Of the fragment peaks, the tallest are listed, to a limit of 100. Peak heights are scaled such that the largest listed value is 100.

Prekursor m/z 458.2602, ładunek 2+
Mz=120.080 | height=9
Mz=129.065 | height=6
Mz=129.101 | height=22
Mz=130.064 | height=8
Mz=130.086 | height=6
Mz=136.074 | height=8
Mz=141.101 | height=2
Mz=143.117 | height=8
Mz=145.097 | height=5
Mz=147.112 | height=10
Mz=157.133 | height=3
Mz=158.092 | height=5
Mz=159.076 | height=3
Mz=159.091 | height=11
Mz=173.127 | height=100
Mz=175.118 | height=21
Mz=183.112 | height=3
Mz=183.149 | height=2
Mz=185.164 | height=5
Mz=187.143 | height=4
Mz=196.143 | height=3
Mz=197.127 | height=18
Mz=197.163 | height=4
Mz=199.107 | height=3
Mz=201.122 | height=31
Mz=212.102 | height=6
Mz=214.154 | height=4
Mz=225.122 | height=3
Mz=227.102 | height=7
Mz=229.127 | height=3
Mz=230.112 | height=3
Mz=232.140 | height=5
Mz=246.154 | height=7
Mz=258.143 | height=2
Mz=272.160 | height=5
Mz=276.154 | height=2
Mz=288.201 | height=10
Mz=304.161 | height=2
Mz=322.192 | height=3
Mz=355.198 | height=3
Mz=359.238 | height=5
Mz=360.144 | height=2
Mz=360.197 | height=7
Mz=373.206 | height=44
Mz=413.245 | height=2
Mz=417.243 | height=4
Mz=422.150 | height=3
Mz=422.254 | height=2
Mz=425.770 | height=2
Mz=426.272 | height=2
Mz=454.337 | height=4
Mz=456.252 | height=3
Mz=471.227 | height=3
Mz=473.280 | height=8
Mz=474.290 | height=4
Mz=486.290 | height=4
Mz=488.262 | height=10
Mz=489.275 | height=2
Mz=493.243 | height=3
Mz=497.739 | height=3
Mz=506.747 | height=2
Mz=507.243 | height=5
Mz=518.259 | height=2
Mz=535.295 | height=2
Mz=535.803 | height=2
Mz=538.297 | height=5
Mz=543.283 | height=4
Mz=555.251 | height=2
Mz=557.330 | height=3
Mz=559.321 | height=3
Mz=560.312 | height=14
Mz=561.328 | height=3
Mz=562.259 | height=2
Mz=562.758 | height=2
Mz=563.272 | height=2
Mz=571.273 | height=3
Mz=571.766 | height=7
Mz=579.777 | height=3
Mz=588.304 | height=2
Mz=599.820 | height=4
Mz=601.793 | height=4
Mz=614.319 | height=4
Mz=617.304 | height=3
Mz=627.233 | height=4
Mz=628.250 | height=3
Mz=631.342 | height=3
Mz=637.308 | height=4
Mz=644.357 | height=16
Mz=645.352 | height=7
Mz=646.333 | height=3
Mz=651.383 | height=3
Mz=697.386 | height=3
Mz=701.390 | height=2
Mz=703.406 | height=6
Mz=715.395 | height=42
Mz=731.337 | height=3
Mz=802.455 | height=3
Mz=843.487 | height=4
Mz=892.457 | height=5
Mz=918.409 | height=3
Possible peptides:
#1 SLASALPEK 0.99
Modified residues: none
Formula: C40H70N10O14
Theoretical neutral mass: 914.5073 Da
Error: -1.6 ppm
Intensity explained: 47%
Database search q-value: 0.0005
Protein match: Uncharacterized protein F44E2.8 (F44E2.8, P34438)
Location: 18-26
Observed mass: 914.506 Da
Stretches of unproven order: S1-L2
Fragment ions:
  129.101 y1-H2O
  130.086 y1-NH3
  147.112 y1
  159.076 internal AS
  173.127 a2
  183.112 b2-H2O
  199.107 internal PE-CO
  201.122 b2
  212.102 internal ASA-H2O
  227.102 internal PE
  230.112 internal ASA
  258.143 y2-H2O
  272.160 b3
  276.154 y2
  355.198 y3-H2O
  373.206 y3
  486.290 y4
  557.330 y5
  644.357 y6
  697.386 y7-H2O
  715.395 y7

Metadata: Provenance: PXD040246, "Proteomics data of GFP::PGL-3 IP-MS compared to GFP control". Species of origin: Caenorhabditis elegans. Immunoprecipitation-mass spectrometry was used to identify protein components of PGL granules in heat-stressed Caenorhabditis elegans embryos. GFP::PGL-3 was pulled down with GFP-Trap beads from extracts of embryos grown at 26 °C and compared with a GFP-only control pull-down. Sample details: material: embryos; treatment: heat stress (26 °C); extract: GFP-Trap immunoprecipitation. enzyme=trypsin. Acquired on Orbitrap Exploris 480 with HCD.